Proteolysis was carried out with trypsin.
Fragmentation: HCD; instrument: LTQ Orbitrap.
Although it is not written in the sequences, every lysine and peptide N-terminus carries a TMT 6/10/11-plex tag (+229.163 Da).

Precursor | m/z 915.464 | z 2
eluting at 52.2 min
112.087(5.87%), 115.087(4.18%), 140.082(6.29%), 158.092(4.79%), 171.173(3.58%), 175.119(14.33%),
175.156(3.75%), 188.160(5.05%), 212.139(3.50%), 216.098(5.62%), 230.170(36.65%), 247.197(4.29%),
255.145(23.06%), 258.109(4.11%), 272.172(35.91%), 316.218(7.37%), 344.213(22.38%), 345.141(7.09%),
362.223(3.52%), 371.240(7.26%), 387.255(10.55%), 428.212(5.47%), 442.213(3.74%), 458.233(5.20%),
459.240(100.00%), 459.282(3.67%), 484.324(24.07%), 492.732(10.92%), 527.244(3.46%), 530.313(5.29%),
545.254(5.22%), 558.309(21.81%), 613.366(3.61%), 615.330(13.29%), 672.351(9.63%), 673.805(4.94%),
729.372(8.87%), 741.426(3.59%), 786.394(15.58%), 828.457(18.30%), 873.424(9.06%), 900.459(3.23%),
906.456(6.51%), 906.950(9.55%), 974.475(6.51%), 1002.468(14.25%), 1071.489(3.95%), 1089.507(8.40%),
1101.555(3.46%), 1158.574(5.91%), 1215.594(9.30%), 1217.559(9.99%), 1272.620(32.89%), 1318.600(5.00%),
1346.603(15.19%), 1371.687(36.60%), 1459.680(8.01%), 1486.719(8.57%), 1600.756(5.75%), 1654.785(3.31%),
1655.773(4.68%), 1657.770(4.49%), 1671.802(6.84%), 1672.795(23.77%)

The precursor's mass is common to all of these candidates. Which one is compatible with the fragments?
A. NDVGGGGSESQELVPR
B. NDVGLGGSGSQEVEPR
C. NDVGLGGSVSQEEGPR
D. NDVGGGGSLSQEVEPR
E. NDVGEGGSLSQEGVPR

A; NDVGGGGSESQELVPR.

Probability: 99%
Ions assigned:
  112.087 imm(R-NH3)
  158.092 y(1)-NH3
  175.119 y(1)
  216.098 internal-SQ
  230.170 whole tag
  255.145 y(2)-NH3
  258.109 internal-QE
  272.172 y(2)
  316.218 a(1)
  344.213 b(1)
  345.141 internal-ESQ
  371.240 y(3)
  442.213 b(2)-NH3
  459.240 b(2)
  484.324 y(4)
  530.313 a(3)
  558.309 b(3)
  613.366 y(5)
  615.330 b(4)
  672.351 b(5)
  729.372 b(6)
  741.426 y(6)
  786.394 b(7)
  828.457 y(7)
  873.424 b(8)
  906.456 parent-H2O²⁺
  906.950 parent-NH3²⁺
  974.475 a(9)
  1002.468 b(9)
  1071.489 b(10)-H2O
  1089.507 b(10)
  1101.555 y(10)
  1158.574 y(11)
  1215.594 y(12)
  1217.559 b(11)
  1272.620 y(13)
  1318.600 a(12)
  1346.603 b(12)
  1371.687 y(14)
  1459.680 b(13)
  1486.719 y(15)